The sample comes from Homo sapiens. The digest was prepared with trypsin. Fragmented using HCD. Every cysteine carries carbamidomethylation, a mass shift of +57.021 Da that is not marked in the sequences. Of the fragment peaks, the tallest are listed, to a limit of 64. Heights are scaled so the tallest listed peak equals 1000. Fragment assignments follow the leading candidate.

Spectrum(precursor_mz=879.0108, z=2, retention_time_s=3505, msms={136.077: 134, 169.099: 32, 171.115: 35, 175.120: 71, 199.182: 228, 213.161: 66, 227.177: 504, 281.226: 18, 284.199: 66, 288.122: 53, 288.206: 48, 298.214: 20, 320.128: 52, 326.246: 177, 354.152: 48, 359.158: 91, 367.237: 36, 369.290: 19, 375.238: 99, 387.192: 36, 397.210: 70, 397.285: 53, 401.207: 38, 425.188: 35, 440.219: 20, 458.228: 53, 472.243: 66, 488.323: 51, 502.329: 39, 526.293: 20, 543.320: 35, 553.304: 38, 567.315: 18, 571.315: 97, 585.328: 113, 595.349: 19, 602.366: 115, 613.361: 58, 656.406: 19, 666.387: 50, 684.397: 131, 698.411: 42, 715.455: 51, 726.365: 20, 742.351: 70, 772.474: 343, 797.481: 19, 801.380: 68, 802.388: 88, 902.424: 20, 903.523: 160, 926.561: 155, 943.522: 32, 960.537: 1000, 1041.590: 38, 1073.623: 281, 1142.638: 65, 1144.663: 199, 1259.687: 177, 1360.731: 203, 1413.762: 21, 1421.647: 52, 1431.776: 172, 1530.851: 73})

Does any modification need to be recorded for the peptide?
The answer is no.

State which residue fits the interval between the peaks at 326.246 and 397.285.
Observed 71.039, residue mass 71.037, matched to alanine (A).

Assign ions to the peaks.
171.115 int VA; 175.120 y1; 199.182 a2; 213.161 int LV; 227.177 b2; 284.199 int LVA; 288.122 int ATD; 288.206 y2; 326.246 b3; 359.158 int ATDA; 369.290 a4; 375.238 y3; 387.192 int VATD; 397.285 b4; 401.207 int TDAI; 488.323 y4; 595.349 b6-H2O; 602.366 y5; 613.361 b6; 656.406 a7; 666.387 b7-H2O; 684.397 b7; 715.455 y6; 772.474 y7; 797.481 b8; 903.523 y8; 943.522 y9-NH3; 960.537 y9; 1073.623 y10; 1144.663 y11; 1259.687 y12; 1360.731 y13; 1413.762 y14-H2O; 1431.776 y14; 1530.851 y15

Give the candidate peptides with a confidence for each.
ILVATDAIGMGLNLSIR (0.99)

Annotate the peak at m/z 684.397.
m/z 684.397 is identified as b7, representing the first 7 residues (ILVATDA), charge 1+.

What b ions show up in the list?
b2, b3, b4, b6, b7 and b8.